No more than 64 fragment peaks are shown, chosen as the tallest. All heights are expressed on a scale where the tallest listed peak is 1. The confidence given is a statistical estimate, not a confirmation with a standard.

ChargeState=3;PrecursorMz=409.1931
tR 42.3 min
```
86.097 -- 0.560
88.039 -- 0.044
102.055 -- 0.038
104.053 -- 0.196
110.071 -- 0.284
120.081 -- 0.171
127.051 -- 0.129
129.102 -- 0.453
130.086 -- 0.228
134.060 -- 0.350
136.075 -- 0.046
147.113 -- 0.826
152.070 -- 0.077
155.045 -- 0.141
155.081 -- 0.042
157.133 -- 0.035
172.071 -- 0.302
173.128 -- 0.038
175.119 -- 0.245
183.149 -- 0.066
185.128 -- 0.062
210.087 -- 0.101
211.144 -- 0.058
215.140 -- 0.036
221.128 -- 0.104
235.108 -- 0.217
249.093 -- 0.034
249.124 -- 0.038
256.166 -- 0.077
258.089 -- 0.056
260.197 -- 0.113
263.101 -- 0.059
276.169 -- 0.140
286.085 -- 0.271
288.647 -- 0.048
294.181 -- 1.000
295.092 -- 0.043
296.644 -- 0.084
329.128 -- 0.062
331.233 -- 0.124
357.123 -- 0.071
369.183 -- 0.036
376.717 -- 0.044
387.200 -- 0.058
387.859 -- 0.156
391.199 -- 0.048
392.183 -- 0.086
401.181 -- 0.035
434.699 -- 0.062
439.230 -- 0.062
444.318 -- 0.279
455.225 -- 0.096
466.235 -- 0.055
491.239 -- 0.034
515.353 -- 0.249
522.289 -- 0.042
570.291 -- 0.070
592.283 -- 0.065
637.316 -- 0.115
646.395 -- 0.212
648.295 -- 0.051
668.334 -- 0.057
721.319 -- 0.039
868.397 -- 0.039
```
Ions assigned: 86.097: imm. L/I | 102.055: imm. E | 104.053: imm. M | 110.071: imm. H | 120.081: imm. F | 136.075: imm. Y | 175.119: y1 | 276.169: y2 | 294.181: b3-CH4SO | 296.644: y4++ | 387.859: parent-CH4SO+++ | 434.699: y6++ | 439.230: y3 | 491.239: y7++ | 570.291: b5-CH4SO | 592.283: y4 | 721.319: y5 | 868.397: y6
Candidate peptides:
* M(ox)PLFEH(ox)YTR	70%
* another sequence or form	30%

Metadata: The sample is from Bos taurus. Sample details: strain: German Holstein; material: kidney cortex and medulla; medium: total mixed ration, 15% crude protein. The peptides result from digestion with trypsin. Instrument | Q Exactive HF.